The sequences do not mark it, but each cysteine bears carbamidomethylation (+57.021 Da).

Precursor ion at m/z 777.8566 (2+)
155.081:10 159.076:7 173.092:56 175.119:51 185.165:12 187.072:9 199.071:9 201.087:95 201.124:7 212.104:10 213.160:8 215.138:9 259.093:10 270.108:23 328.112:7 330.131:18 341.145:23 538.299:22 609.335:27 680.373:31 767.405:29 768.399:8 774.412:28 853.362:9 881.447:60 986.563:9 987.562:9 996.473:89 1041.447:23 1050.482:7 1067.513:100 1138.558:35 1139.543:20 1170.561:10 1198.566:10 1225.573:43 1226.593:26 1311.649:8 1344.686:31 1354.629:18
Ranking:
#1 AEESAADNSAASYLR, probability 0.99
Modifications: none | Formula: C63H99N19O27 | Theoretical neutral mass: 1553.6958 Da | Share of listed intensity explained: 69% | Bond coverage: 11 of 14 | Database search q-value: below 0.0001 | Source protein: Peptidase, M48 family (SPO2590, Q5LQA3) | Order not fixed by the main ion series: A1-E2, S12-L14
What each peak is: 159.076 (internal SA) | 173.092 (a2) | 175.119 (y1) | 187.072 (internal AD) | 201.087 (b2) | 259.093 (internal EE) | 330.131 (b3) | 538.299 (y4) | 609.335 (y5) | 680.373 (y6) | 767.405 (y7) | 881.447 (y8) | 996.473 (y9) | 1050.482 (y10-17) | 1067.513 (y10) | 1138.558 (y11) | 1225.573 (y12) | 1354.629 (y13)

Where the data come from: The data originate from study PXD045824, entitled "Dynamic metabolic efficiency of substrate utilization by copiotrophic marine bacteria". Species listed for the study: Alteromonas macleodii and Ruegeria pomeroyi DSS-3. Recorded for this sample: strain: DSS-3; material: cells; medium: acetate. Proteins were digested with trypsin. Acquisition was done on Orbitrap Fusion.